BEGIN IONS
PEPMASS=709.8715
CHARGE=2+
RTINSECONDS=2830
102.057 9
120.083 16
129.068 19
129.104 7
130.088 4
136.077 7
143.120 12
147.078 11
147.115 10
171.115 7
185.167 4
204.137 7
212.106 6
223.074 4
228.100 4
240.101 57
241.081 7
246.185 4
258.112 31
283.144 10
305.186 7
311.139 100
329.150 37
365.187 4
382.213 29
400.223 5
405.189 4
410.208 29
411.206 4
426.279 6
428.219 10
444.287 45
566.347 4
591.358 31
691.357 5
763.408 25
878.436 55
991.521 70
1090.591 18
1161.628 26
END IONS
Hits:
1) EQAVIDGDFPTVK (99%)
Modifications: none | Formula: C63H99N15O22 | Calculated mass: 1417.7089 Da | Neutral mass: 1417.728 Da
Peak assignments: 102.057 -> a1 | 120.083 -> Imm-F | 129.104 -> y1-H2O | 130.088 -> y1-NH3 | 143.120 -> int. AV-CO | 147.115 -> y1 | 171.115 -> int. AV | 240.101 -> b2-H2O | 246.185 -> y2 | 258.112 -> b2 | 311.139 -> b3-H2O | 329.150 -> b3 | 400.223 -> a4 | 410.208 -> b4-H2O | 426.279 -> y4-H2O | 428.219 -> b4 | 444.287 -> y4 | 591.358 -> y5 | 763.408 -> y7 | 878.436 -> y8 | 991.521 -> y9 | 1090.591 -> y10 | 1161.628 -> y11

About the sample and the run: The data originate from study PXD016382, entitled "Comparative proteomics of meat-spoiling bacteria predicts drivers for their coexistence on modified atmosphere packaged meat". Recorded for this sample: material: bacterial cells; medium: meat simulation medium; time: exponential growth phase. Peptides were generated by digestion with trypsin. The instrument was Q Exactive HF-X, and the fragmentation method was HCD.